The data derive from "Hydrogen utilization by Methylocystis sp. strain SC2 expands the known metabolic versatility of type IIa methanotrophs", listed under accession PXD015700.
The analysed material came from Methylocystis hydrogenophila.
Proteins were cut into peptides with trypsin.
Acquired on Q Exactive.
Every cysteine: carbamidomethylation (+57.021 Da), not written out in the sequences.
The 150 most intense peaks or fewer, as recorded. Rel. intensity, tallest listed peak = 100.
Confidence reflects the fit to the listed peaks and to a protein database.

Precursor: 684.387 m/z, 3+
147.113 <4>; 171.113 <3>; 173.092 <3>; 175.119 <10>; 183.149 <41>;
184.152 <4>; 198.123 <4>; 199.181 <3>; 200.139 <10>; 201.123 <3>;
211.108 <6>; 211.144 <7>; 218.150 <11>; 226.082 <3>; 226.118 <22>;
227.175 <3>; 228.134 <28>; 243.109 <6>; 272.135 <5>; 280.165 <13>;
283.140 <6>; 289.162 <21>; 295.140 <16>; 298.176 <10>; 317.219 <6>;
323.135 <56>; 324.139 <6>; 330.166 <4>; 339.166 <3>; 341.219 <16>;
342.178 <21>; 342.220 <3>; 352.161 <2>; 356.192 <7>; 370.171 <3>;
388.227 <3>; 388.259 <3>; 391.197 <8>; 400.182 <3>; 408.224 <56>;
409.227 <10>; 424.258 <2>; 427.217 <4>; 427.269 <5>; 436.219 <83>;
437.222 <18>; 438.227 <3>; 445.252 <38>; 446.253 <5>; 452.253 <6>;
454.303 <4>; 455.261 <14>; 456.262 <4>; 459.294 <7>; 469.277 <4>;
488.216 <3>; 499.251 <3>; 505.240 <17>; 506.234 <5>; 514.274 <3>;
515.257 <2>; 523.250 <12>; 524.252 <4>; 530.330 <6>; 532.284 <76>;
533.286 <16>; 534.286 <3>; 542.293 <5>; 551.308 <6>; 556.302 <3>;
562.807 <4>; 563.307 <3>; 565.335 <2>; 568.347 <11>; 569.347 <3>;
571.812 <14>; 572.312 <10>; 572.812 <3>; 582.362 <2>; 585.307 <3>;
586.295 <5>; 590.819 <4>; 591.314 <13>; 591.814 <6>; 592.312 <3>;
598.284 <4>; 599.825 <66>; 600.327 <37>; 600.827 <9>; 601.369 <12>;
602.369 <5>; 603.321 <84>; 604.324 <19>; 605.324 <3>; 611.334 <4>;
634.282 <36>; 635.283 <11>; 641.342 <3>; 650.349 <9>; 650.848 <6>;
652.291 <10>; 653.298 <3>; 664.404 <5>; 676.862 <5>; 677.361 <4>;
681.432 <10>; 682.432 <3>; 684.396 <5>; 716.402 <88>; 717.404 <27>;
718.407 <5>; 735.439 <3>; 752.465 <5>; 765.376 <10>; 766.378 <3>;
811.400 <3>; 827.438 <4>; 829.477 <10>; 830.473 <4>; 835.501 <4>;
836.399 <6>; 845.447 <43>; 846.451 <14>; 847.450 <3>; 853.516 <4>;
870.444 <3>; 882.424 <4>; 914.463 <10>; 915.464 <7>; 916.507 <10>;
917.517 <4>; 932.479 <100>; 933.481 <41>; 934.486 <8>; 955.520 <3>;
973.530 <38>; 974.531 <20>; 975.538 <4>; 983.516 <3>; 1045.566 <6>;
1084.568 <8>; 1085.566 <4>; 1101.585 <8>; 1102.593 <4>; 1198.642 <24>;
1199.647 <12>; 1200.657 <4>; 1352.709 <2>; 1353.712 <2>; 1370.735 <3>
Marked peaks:
147.11 → y1 +K
218.15 → y2 +A
317.22 → y3 +V
388.26 → y4 +A
459.29 → y5 +A
530.33 → y6 +A
601.37 → y7 +A
716.40 → y8 +D
829.48 → y9 +L
916.51 → y10 +S
973.53 → y11 +G
1101.59 → y12 +Q
1198.64 → y13 +P
599.83 → y13^2
650.35 → y14^2 +T
1370.74 → y15 +A
228.13 → b2 +VQ
342.18 → b3 +N
455.26 → b4 +I
568.35 → b5 +L
681.43 → b6 +I
752.47 → b7 +A
853.52 → b8 +T
201.12 → y2-NH3
955.52 → y11-H2O
1084.57 → y12-NH3
542.29 → y12-H2O^2
590.82 → y13-H2O^2
591.31 → y13-NH3^2
641.34 → y14-H2O^2
1352.71 → y15-H2O
676.86 → y15-H2O^2
211.11 → b2-NH3
664.40 → b6-NH3
735.44 → b7-NH3
835.50 → b8-H2O
200.14 → a2
427.27 → a4
283.14 → int. PQG
341.22 → int. NIL
356.19 → int. QNI
370.17 → int. PQGS
454.30 → int. NILI
469.28 → int. QNIL
598.28 → int. PQGSLD
342.22 → int. NIL M+1
456.26 → b4 M+1
569.35 → b5 M+1
591.81 → y13-NH3^2 M+1
592.31 → y13-NH3^2 M+2
600.33 → y13^2 M+1
600.83 → y13^2 M+2
602.37 → y7 M+1
650.85 → y14^2 M+1
677.36 → y15-H2O^2 M+1
682.43 → b6 M+1
717.40 → y8 M+1
718.41 → y8 M+2
830.47 → y9 M+1
917.52 → y10 M+1
974.53 → y11 M+1
975.54 → y11 M+2
1085.57 → y12-NH3 M+1
1102.59 → y12 M+1
1199.65 → y13 M+1
1200.66 → y13 M+2
1353.71 → y15-H2O M+1
Best hit: VQNILIATPQGSLDAAAAVAK, 99%
Elemental formula: C90H155N25O29; Intensity explained: 38%; Bonds covered: 19 of 20; Order not fixed by the main ion series: V1-Q2